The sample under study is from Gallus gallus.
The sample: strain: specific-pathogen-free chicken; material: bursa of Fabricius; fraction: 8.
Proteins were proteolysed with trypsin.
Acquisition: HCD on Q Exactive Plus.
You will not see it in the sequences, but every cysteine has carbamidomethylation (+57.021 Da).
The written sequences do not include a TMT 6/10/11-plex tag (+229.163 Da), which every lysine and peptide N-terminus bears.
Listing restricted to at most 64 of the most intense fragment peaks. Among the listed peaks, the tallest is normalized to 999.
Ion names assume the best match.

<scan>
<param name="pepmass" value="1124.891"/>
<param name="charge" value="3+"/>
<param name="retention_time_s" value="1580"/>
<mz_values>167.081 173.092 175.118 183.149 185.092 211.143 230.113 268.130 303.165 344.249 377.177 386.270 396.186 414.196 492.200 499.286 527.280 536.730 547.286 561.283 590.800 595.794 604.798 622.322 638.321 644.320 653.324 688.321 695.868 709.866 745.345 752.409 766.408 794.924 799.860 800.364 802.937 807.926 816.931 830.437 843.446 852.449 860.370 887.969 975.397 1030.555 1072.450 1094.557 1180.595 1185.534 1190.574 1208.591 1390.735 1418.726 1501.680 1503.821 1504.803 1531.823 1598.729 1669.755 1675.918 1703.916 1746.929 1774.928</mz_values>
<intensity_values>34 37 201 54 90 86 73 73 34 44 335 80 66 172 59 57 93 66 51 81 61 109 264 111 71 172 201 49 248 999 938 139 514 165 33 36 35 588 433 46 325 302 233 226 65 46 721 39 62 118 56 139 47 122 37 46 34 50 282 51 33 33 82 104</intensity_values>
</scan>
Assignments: 709.866 (b10(2+)) | 745.345 (y7) | 1072.450 (y10) | 807.926 (b12-H2O(2+)) | 766.408 (b11(2+)) | 816.931 (b12(2+)) | 377.177 (y3) | 843.446 (b13-H2O(2+)) | 852.449 (b13(2+)) | 1598.729 (y15) | 604.798 (b8(2+)) | 860.370 (y8) | 887.969 (b14(2+)) | 175.118 (y1) | 653.324 (b9(2+)) | 644.320 (b9-H2O(2+)) | 414.196 (PSTQ internal) | 1208.591 (b8) | 1418.726 (b10) | 1185.534 (y11) | 595.794 (b8-H2O(2+)) | 1774.928 (b14) | 527.280 (PSTQL internal) | 185.092 (SP internal) | 211.143 (PL internal) | 1746.929 (a14) | 561.283 (b7(2+)) | 386.270 (b1) | 230.113 (TQ internal) | 536.730 (y10(2+)) | 975.397 (y9) | 1180.595 (a8) | 492.200 (y4) | 1190.574 (b8-H2O) | 183.149 (PL-CO internal) | 1669.755 (y16) | 688.321 (y6) | 1390.735 (a10) | 1094.557 (b18(2+)) | 1501.680 (y14) | 173.092 (TA internal) | 800.364 (y15(2+) 13C) | 167.081 (SP-H2O internal) | 799.860 (y15(2+))
Hits:
#1 RPTETFCSPLITAAPSTQLPDDGPVDSDR	firm
Monoisotopic mass: 3371.6506 Da
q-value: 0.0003
Stretches of unproven order: P2-C7, S16-Q18, P24-V25, S27-D28